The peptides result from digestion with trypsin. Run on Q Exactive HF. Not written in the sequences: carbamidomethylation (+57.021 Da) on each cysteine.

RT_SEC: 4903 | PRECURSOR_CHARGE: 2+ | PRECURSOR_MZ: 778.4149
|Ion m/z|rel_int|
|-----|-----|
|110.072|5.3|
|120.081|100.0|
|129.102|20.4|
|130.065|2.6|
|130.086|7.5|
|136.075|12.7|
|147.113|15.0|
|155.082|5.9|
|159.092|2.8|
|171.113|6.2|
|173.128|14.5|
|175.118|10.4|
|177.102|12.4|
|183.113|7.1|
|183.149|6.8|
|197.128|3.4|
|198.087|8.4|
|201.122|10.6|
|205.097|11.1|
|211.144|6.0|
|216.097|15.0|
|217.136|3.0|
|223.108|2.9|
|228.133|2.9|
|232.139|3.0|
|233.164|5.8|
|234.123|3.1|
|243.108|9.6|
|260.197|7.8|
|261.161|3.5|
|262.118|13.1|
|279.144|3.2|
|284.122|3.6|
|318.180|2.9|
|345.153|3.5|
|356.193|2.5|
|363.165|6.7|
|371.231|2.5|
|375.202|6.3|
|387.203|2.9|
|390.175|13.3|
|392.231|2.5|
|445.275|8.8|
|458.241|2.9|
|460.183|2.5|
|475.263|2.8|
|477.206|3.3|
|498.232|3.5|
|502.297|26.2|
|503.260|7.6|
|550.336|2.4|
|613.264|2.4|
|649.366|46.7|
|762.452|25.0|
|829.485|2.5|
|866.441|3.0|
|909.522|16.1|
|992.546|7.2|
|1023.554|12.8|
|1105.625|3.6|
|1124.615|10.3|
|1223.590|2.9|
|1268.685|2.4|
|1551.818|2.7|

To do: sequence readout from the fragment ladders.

Since the precursor at m/z 778.4149 has charge 2+, its neutral mass is 1554.815 Da.

Starting from water plus a proton (19.018), the y series reads from the C-terminus:
y1 147.113: +128.095 = K
y2 260.197: +113.084 = L/I
y4 445.275: +185.078 = maybe A + N, or G + Q; order not shown
y5 502.297: +57.022 = G
y6 649.366: +147.069 = F
y7 762.452: +113.086 = L/I
y8 909.522: +147.070 = F
y9 1023.554: +114.032 = N
y10 1124.615: +101.061 = T
The last y ion falls 431.21 short of MH+, which corresponds to unidentified residues

b ions in order from the N-terminus, measured from a proton (1.007):
b2 171.113: +170.106 = maybe A + V, or G + L/I; order not shown
b3 318.180: +147.067 = F

Across the two ladders, b 318.180 to the complement of y 1124.615: 114.03 = N

These steps get as far as [170.106]FNTNFLFG[185.078]LK, leaving the gaps open. Each L may be isoleucine.

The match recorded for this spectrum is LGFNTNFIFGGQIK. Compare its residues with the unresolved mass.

The gap of 170.106 is LG, calculated 170.106.
The gap of 185.078 is GQ, calculated 185.080.
Calculated mass 1554.819 Da; observed 1554.815 Da.

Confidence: secure
Annotated peaks: 120.081 is imm(F), 129.102 is y1-18, 130.086 is y1-17, 147.113 is y1, 171.113 is b2, 177.102 is int. GF-28, 198.087 is int. NT-18, 205.097 is int. GF, 216.097 is int. NT, 233.164 is int. FI-28, 234.123 is int. FN-28, 243.108 is int. GGQ, 260.197 is y2, 261.161 is int. FI, 262.118 is int. FN, 318.180 is b3, 345.153 is int. FNT-18, 356.193 is int. GGQI, 363.165 is int. FNT, 371.231 is y3-17, 375.202 is int. NFI, 390.175 is int. FGGQ, 445.275 is y4, 477.206 is int. FNTN, 502.297 is y5, 649.366 is y6, 762.452 is y7, 909.522 is y8, 1023.554 is y9, 1124.615 is y10